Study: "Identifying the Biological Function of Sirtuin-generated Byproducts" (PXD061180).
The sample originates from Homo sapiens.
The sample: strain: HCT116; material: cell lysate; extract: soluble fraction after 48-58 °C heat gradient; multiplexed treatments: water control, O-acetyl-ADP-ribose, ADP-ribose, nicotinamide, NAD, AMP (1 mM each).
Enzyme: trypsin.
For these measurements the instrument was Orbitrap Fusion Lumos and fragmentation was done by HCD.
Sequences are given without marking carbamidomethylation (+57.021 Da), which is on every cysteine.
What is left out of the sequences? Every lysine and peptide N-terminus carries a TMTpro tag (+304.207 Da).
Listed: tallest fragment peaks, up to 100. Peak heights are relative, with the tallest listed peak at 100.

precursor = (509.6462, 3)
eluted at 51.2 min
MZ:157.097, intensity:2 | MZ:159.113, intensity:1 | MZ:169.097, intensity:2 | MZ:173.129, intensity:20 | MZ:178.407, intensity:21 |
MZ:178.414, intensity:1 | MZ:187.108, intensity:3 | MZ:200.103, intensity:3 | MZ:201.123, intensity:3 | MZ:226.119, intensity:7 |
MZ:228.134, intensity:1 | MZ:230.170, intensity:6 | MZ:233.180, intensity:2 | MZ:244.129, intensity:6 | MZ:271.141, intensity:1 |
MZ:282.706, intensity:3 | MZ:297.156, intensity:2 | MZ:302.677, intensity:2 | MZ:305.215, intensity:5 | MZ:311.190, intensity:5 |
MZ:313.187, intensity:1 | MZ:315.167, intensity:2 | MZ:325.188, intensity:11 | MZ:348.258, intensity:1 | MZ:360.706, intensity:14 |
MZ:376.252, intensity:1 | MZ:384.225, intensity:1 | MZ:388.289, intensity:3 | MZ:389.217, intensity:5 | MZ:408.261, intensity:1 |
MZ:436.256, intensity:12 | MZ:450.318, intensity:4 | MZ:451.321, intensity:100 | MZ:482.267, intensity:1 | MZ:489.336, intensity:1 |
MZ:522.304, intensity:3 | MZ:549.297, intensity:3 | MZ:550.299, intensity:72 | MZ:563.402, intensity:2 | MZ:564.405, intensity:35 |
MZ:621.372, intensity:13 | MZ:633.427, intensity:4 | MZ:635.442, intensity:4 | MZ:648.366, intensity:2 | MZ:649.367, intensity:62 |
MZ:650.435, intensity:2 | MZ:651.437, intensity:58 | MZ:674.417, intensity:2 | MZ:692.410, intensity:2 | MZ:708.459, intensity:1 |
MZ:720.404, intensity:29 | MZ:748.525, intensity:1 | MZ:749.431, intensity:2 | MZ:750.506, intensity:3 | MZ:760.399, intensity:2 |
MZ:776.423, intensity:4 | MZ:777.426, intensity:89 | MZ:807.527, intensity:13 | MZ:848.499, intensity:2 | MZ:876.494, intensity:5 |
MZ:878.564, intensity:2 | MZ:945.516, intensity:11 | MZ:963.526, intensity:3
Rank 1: MNVAGVSLK
Chance of being right: 99%
Alternatives: none
Formula: C55[13C]14H121N13[15N]4O18S | Precursor mass error: +1.3 ppm | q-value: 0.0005 | Species: Homo sapiens | Observed mass: 1525.917 Da | Order taken from the database: none
Peak identities: 157.097 [internal GV]; 159.113 [internal VS-CO]; 169.097 [internal VS-H2O]; 173.129 [internal SL-CO]; 187.108 [internal VS]; 201.123 [internal SL]; 226.119 [internal GVS-H2O]; 228.134 [internal VAG]; 244.129 [internal GVS]; 282.706 [y(2)^2+]; 305.215 [whole tag]; 315.167 [internal AGVS]; 408.261 [a(1)]; 436.256 [b(1)]; 451.321 [y(1)]; 522.304 [a(2)]; 550.299 [b(2)]; 564.405 [y(2)]; 621.372 [a(3)]; 633.427 [y(3)-H2O]; 649.367 [b(3)]; 651.437 [y(3)]; 692.410 [a(4)]; 720.404 [b(4)]; 749.431 [a(5)]; 750.506 [y(4)]; 760.399 [b(5)-NH3]; 777.426 [b(5)]; 807.527 [y(5)]; 848.499 [a(6)]; 876.494 [b(6)]; 878.564 [y(6)]; 945.516 [b(7)-H2O]; 963.526 [b(7)]